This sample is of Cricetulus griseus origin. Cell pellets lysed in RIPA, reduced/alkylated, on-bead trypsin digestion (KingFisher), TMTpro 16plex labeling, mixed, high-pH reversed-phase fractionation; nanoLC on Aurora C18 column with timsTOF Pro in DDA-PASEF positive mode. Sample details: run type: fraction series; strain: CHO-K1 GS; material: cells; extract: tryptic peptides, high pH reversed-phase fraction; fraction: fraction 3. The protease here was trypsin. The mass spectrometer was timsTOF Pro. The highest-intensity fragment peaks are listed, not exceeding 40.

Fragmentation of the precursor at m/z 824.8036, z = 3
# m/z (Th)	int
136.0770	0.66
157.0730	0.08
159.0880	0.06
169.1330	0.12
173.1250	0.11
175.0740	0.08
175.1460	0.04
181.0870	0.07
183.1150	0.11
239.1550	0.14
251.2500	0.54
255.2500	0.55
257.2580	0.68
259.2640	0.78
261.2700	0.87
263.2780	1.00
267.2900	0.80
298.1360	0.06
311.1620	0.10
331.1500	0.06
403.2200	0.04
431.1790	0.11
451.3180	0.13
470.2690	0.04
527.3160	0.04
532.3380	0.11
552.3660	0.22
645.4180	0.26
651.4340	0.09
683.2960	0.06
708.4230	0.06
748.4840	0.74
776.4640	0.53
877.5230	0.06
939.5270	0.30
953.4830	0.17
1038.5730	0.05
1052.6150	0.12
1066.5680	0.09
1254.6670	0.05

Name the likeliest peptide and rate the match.
- (tmtpro)-LNLMYIDSIDLEPVTK(tmtpro)	firm

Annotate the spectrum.
748.4840: y4; 136.0770: imm(Y); 776.4640: b4; 939.5270: b5; 645.4180: b3; 552.3660: y2; 451.3180: y1; 1052.6150: b6; 431.1790: int(DSID); 532.3380: b2; 651.4340: y3; 877.5230: y5; 1254.6670: b8

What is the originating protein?
CTP synthase (Ctps2, A0A8C2MNL1), residues 332 to 347; number of other genes with the same peptide: 2.

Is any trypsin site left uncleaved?
Zero.

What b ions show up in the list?
b2, b3, b4, b5, b6 and b8.

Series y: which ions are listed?
y1, y2, y3, y4 and y5.